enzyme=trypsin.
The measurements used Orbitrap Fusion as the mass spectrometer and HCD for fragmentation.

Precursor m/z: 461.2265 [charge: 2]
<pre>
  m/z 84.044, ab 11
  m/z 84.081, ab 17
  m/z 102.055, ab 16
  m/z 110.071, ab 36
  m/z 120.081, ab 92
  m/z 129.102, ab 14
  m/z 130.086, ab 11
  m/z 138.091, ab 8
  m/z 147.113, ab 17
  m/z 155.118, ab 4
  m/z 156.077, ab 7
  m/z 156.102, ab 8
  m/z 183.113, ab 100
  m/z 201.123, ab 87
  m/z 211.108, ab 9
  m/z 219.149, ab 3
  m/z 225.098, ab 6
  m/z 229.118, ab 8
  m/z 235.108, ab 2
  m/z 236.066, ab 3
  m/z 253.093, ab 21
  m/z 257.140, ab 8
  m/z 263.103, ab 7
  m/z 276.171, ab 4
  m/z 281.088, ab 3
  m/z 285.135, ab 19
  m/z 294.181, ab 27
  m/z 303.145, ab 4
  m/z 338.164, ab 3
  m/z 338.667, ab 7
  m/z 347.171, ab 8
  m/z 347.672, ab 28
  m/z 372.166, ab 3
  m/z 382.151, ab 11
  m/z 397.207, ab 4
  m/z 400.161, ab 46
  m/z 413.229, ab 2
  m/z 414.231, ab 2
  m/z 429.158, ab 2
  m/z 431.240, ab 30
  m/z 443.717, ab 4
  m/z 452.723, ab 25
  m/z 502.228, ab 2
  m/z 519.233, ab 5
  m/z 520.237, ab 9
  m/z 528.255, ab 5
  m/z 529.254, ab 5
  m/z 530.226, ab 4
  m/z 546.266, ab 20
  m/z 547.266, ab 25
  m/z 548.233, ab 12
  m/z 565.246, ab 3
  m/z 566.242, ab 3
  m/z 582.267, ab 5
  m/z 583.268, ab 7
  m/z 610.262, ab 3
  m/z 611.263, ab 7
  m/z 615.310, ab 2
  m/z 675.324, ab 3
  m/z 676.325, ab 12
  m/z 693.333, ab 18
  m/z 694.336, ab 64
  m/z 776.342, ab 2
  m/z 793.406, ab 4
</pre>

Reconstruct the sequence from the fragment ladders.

For the precursor at m/z 461.2265 in charge state 2+, the neutral mass is 920.438 Da.

y-ion ladder, read starting at the C-terminus, from H2O plus a proton (19.018):
y1 147.113: +128.095 = K
y2 294.181: +147.068 = F
y3 431.240: +137.059 = H
y4 546.266: +115.026 = D
y5 693.333: +147.067 = F
Going from the last y ion to the whole peptide (MH+): 228.11 = a gap that fits D + L/I, or E + V, or M + P (order open)

Combined: (228.11 Da)FDHFK. These steps give only the mass of each gap.

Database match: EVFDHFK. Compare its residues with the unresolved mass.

The gap of 228.11 is EV, calculated 228.111.
Total: 920.439 Da calculated, 920.438 Da from the precursor.

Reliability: near certain, 98%
Ions assigned: 120.081 imm F; 201.123 a2; 400.161 int FDH; 110.071 imm H; 431.240 y3; 294.181 y2; 253.093 int DH; 546.266 y4; 285.135 int HF; 693.333 y5; 84.081 imm K-17; 147.113 y1; 102.055 a1; 129.102 y1-18; 130.086 y1-17; 84.044 imm E-18; 211.108 b2-18; 229.118 b2; 257.140 int HF-28; 347.171 y5^2; 263.103 int FD; 225.098 int DH-28; 528.255 y4-18; 276.171 y2-18; 675.324 y5-18; 338.164 y5-18^2; 610.262 b5-18; 413.229 y3-18; 235.108 int FD-28